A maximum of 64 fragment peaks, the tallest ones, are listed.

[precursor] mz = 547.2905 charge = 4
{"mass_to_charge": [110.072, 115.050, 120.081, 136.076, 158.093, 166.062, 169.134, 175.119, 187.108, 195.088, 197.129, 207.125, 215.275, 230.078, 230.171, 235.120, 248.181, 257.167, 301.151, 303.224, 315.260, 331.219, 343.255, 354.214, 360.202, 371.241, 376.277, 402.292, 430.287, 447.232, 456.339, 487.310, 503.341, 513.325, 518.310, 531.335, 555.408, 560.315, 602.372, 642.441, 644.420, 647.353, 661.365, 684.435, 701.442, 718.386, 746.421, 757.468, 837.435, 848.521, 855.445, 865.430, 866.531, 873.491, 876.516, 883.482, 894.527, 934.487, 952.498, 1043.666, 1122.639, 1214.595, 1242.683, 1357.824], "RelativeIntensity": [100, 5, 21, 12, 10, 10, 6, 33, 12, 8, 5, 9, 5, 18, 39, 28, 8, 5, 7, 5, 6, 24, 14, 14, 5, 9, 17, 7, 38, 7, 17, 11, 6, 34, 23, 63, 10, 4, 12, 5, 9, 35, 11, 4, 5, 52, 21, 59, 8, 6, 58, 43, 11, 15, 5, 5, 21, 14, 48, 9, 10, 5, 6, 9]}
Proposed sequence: [+229.1629]-TVTLGGDVFDPHGTLSGGAR, near certain
Modifications: a TMT 6/10/11-plex tag on the N-terminus
Elemental formula: C92[13C]4H153N26[15N]O31
Theoretical neutral mass: 2185.1330 Da
Error: -0.1 ppm
Matched intensity: 60%
Backbone bonds with an ion: 15 of 19
From protein: Structural maintenance of chromosomes protein 2 (SMC2, O95347)
Location: 649-668
Organism: Homo sapiens
Measured neutral mass: 2185.133 Da
Residues the ladder does not order: G6-D7, F9-D10, G17-A19
Explained peaks: 110.072 [imm H] | 115.050 [int(GG)] | 120.081 [imm F] | 158.093 [y1-NH3+] | 175.119 [y1+] | 195.088 [int(HG)] | 207.125 [int(PH-CO)] | 230.078 [int(GGD)] | 230.171 [tag ion] | 235.120 [int(PH)] | 303.224 [a1+] | 331.219 [b1+] | 360.202 [y4+] | 402.292 [a2+] | 430.287 [b2+] | 447.232 [y5+] | 503.341 [a3+] | 513.325 [b3-H2O+] | 531.335 [b3+] | 560.315 [y6+] | 644.420 [b4+] | 661.365 [y7+] | 701.442 [b5+] | 718.386 [y8+] | 837.435 [y9-H2O+] | 855.445 [y9+] | 873.491 [b7+] | 934.487 [y10-H2O+] | 952.498 [y10+] | 1214.595 [y12+]

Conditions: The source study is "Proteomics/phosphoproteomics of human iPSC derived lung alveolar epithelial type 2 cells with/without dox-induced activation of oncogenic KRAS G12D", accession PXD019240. Organism(s): Homo sapiens. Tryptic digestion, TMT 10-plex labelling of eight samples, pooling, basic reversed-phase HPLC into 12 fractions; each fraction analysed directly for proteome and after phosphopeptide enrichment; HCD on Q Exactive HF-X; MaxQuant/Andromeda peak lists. Experimental condition: strain: iPSC line with NKX2-1 GFP and SFTPC tdTomato reporters; material: iPSC-derived alveolar epithelial type 2 cells; genotype: doxycycline-inducible KRAS G12D in AAVS1; extract: whole proteome; tmt mix: doxycycline vs vehicle. The protease used was trypsin. The instrument was Q Exactive HF-X. Multiply charged fragments may be listed at their singly charged m/z, since the data were charge-deconvoluted.